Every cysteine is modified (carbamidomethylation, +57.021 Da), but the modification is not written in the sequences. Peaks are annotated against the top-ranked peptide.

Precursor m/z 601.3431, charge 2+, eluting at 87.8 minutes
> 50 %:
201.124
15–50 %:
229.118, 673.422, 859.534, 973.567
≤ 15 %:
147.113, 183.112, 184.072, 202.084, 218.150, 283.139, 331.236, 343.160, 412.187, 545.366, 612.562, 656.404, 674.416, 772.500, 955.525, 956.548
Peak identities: y1 147.11, internal-NS-H2O 184.07, a2 201.12, internal-NS 202.08, y2 218.15, b2 229.12, y3 331.24, b3 343.16, b4-H2O 412.19, y5 545.37, y6-NH3 656.40, y6 673.42, y7 772.50, y8 859.53, y9-NH3 956.55, y9 973.57
Shortlist:
#1 DLNSVQTLLAK (near certain)
Formula: C52H92N14O18; Calculated mass: 1200.6714 Da; Backbone bonds with an ion: 8 of 10; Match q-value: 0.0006; Source protein: Spectrin alpha chain (BV898_12494, A0A1W0WDM2); Protein's organism: Hypsibius exemplaris; Neutral mass: 1200.672 Da

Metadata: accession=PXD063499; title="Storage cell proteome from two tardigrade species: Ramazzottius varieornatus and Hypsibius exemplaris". The study's record names Ramazzottius varieornatus and Hypsibius exemplaris. The digestion used trypsin. Spectra were recorded on Orbitrap Exploris 480 using HCD fragmentation.